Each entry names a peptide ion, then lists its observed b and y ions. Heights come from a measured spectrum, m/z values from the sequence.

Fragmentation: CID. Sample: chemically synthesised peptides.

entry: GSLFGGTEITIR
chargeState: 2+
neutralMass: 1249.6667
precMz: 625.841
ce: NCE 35
846.468  100 [y8], 993.536  35 [y9],
789.446  35 [y7], 497.272  27 [y9²⁺],
389.251  24 [y3], 553.814  23 [y10²⁺],
502.335  16 [y4], 405.213  15 [b4],
732.425  14 [y6], 862.430  13 [b9],
631.377  10 [y5], 462.235  8 [b5],
258.145  7 [b3], 288.203  6 [y2],
963.478  5 [b10], 749.346  5 [b8],
1076.562  4 [b11], 519.256  3 [b6],
597.330  1 [y11²⁺], 1106.620  1 [y10],
175.119  1 [y1], 395.227  1 [y7²⁺],
620.304  1 [b7]
$$$$

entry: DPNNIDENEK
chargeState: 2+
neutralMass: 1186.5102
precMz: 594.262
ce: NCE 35
634.268  100 [y5], 554.257  59 [b5],
536.749  48 [y9²⁺], 747.352  47 [y6],
861.395  32 [y7], 441.173  23 [b4],
519.241  22 [y4], 488.223  19 [y8²⁺],
975.438  17 [y8], 390.198  14 [y3],
669.284  13 [b6], 798.326  9 [b7],
1041.412  7 [b9], 213.087  5 [b2],
327.130  4 [b3], 276.155  4 [y2],
912.369  2 [b8], 431.201  1 [y7²⁺],
374.180  1 [y6²⁺]
$$$$

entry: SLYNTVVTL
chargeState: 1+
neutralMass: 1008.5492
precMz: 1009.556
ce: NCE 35
777.414  100 [b7], 878.462  91 [b8],
678.346  80 [b6], 579.277  17 [b5],
646.377  16 [y6], 478.230  9 [b4],
809.440  7 [y7], 532.334  5 [y5],
332.218  4 [y3], 364.187  2 [b3],
431.286  1 [y4]
$$$$

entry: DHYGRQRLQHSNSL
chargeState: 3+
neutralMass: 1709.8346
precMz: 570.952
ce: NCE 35
646.324  100 [b10²⁺], 746.861  87 [b12²⁺],
729.882  82 [y12²⁺], 790.377  43 [b13²⁺],
689.840  37 [b11²⁺], 648.350  24 [y11²⁺],
253.093  20 [b2], 513.765  13 [b8²⁺],
557.268  12 [y5], 577.794  11 [b9²⁺],
219.134  10 [y2], 416.156  8 [b3],
457.223  8 [b7²⁺], 477.759  7 [y8²⁺],
315.143  4 [b5²⁺], 685.326  3 [y6],
420.209  3 [y4], 798.410  2 [y7],
798.411  2 [y13²⁺], 629.279  2 [b5],
333.177  2 [y3], 757.338  2 [b6],
619.839  2 [y10²⁺], 343.167  1 [y6²⁺],
379.172  1 [b6²⁺], 913.439  1 [b7],
954.512  1 [y8], 279.138  1 [y5²⁺],
237.093  1 [b4²⁺], 1082.570  1 [y9],
1026.523  1 [b8], 1154.581  1 [b9]
$$$$

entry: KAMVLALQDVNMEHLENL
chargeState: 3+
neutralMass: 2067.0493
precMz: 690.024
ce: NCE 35
968.985  100 [b17²⁺], 911.963  77 [b16²⁺],
970.484  54 [y17²⁺], 847.442  8 [b15²⁺],
819.911  6 [y14²⁺], 246.145  4 [y2],
535.307  4 [b10²⁺], 999.456  4 [y8],
614.369  3 [b6], 657.849  3 [b12²⁺],
727.453  3 [b7], 592.329  3 [b11²⁺],
754.373  3 [y6], 790.900  3 [b14²⁺],
869.446  2 [y15²⁺], 485.773  2 [b9²⁺],
625.330  2 [y5], 543.332  2 [b5],
855.512  2 [b8], 671.309  2 [y11²⁺],
722.370  2 [b13²⁺], 430.248  2 [b4],
885.413  1 [y7], 428.260  1 [b8²⁺],
500.232  1 [y8²⁺], 607.280  1 [y10²⁺],
1213.552  1 [y10], 1069.607  1 [b10],
763.369  1 [y13²⁺], 549.766  1 [y9²⁺],
364.230  1 [b7²⁺], 488.271  1 [y4],
443.210  1 [y7²⁺], 375.187  1 [y3],
1183.650  1 [b11], 200.139  1 [b2],
1098.525  1 [y9], 307.688  1 [b6²⁺],
313.169  1 [y5²⁺], 1443.733  1 [b13],
377.690  1 [y6²⁺], 331.180  1 [b3],
1341.610  1 [y11], 272.170  1 [b5²⁺]
$$$$

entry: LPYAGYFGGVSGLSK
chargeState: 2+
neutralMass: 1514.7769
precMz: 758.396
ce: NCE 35
701.854  100 [y14²⁺], 1071.547  79 [y11],
851.462  63 [y9], 1142.584  50 [y12],
704.394  45 [y8], 1305.647  32 [y13],
1014.525  26 [y10], 665.329  16 [b6],
491.282  14 [y5], 647.372  13 [y7],
653.327  12 [y13²⁺], 445.245  11 [b4],
812.398  9 [b7], 1282.647  8 [b13],
1025.509  8 [b10], 374.207  7 [b3],
1169.563  5 [b12], 404.250  5 [y4],
502.266  4 [b5], 869.419  4 [b8],
590.351  4 [y6], 234.145  3 [y2],
1112.541  2 [b11], 1402.700  2 [y14],
1369.679  2 [b14], 926.441  2 [b9],
347.229  1 [y3], 571.796  1 [y12²⁺],
536.277  1 [y11²⁺], 507.766  1 [y10²⁺],
426.235  1 [y9²⁺], 324.190  1 [y7²⁺]
$$$$